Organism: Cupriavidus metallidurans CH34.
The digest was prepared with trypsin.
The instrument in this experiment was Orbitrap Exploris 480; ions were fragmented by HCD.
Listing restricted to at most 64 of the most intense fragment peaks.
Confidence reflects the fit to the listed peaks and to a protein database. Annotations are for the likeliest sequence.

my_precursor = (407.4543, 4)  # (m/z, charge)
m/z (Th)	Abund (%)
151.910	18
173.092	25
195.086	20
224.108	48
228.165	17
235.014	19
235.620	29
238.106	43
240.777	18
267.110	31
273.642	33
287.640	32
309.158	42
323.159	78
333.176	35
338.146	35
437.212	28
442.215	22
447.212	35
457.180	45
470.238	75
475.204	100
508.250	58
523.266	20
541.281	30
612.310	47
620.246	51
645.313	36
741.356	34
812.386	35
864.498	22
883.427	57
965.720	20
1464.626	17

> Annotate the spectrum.
y3 +GEK at 333.176, y4 +H at 470.238, y4²⁺ at 235.620, y5 +A at 541.281, y6 +A at 612.310, y7 +E at 741.356, y8 +A at 812.386, y9 +A at 883.427, y9²⁺ at 442.215, b4 at 437.212, b5 +A at 508.250, b6 +H at 645.313, b6²⁺ at 323.159, y5-H2O at 523.266, int. HG at 195.086, int. HE at 267.110, int. HEA at 338.146, int. HEAH at 475.204

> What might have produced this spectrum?
AVHEAHVAAEAAHGEK
ID confidence: 99%

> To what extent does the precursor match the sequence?
Error in ppm: -1.8 (calculated m/z 407.4550).